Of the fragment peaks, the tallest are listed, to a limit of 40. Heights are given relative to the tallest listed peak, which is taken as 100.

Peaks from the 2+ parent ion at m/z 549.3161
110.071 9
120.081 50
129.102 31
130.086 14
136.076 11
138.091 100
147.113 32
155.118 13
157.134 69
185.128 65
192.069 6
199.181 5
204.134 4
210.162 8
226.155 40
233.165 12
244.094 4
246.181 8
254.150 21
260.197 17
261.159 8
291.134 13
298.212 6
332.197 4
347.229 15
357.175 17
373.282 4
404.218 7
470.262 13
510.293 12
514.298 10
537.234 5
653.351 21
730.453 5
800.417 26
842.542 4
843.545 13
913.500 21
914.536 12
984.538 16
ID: IALFE[+14.0157]YTVK, probability 90%
Mods: methylation on E5 | Formula: C54H84N10O14 | Calculated mass: 1096.6168 Da | Intensity explained: 58% | Cleavages seen: 8 of 8 | Protein match: 4-hydroxy-tetrahydrodipicolinate synthase (dapA, Q04796) | Protein positions: 58-66 | Protein's organism: Bacillus subtilis | Observed mass: 1096.618 Da | Residues the ladder does not order: none
Peak identities: 120.081 [imm F], 129.102 [y1-H2O], 130.086 [y1-NH3], 136.076 [imm Y], 147.113 [y1], 157.134 [a2], 185.128 [b2], 233.165 [internal LF-CO], 246.181 [y2], 261.159 [internal LF], 291.134 [internal FE[+14.0157]], 298.212 [b3], 332.197 [internal ALF], 347.229 [y3], 404.218 [internal LFE[+14.0157]], 510.293 [y4], 653.351 [y5], 800.417 [y6], 913.500 [y7], 984.538 [y8]

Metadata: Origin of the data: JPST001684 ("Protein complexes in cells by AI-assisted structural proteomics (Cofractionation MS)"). The biological source of the sample is Bacillus subtilis subsp. subtilis str. 168. Recorded for this sample: strain: 168. The enzyme used for digestion was trypsin. Acquired on Q Exactive.